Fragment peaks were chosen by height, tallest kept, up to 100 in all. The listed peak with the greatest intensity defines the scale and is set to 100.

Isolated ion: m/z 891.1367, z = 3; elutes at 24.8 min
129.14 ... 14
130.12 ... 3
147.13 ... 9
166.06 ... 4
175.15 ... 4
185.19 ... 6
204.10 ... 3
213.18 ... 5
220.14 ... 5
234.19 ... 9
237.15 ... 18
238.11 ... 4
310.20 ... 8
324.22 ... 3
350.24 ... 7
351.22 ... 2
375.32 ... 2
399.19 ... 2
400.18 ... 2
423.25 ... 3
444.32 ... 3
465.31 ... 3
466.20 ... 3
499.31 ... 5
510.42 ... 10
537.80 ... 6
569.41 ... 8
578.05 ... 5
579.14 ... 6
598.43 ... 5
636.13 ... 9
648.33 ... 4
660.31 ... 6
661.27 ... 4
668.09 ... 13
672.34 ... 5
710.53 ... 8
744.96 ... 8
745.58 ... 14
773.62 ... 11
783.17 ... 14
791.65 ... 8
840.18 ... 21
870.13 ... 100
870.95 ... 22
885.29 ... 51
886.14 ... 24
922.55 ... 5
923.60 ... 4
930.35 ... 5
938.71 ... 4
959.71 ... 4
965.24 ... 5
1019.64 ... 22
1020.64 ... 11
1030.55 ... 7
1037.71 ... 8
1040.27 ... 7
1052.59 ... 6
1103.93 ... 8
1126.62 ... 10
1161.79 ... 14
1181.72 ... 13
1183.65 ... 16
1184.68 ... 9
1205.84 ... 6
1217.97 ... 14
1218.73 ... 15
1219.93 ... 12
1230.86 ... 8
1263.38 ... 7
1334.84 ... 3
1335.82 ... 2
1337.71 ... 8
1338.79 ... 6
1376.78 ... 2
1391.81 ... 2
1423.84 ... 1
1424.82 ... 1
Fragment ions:
147.13  y1
234.19  y2
444.32  y4
598.43  y6
922.55  y9
1019.64  y10
1334.84  y13
668.09  y13^2
1391.81  y14
744.96  y15^2
773.62  y16^2
213.18  b2
569.41  b5
1126.62  b11
1183.65  b12
1337.71  b14
791.65  b16^2
1037.71  b21^2
1263.38  b26^2
129.14  y1-H2O
648.33  b6-H2O
185.19  a2
885.29  precursor-H2O^3
923.60  y9 iso1
1020.64  y10 iso1
1184.68  b12 iso1
1335.82  y13 iso1
1338.79  b14 iso1
Rank 1: IVAERPGTNSTGPGPM[Oxidation]APPRAPGPLSK - 0.99
Mods: oxidation on M16; Chemical formula: C115H191N35O36S; Theoretical neutral mass: 2670.3912 Da; Matched intensity: 36%; Backbone bonds with an ion: 13 of 26; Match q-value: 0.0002; Residues whose order the peaks leave open: I1-V2, A3-R5, P6-T11, P15-M16, P19-A21, P22-G23, P24-L25

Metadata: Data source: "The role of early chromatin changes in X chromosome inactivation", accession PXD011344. Sample origin: Mus musculus. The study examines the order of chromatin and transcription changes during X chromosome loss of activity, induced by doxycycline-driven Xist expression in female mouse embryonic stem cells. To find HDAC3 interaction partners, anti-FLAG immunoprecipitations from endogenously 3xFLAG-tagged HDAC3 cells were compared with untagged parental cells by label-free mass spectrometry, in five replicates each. Nuclear extracts, anti-FLAG M2 magnetic bead IP, on-bead trypsin/LysC digestion, C18 StageTip desalting; nano-LC on 50 cm C18 column, 100 min gradient, Orbitrap Fusion with HCD fragmentation and ion trap MS2; label-free quantification. Sample conditions: strain: TX1072 female embryonic stem cell line or derived clone; material: embryonic stem cell nuclear extract; extract: anti-FLAG immunoprecipitation, on-bead digest. Digested with trypsin. Fragmentation was carried out by HCD, with Orbitrap Fusion as the instrument. Fragments were measured at unit resolution, so match them within 0.5 m/z.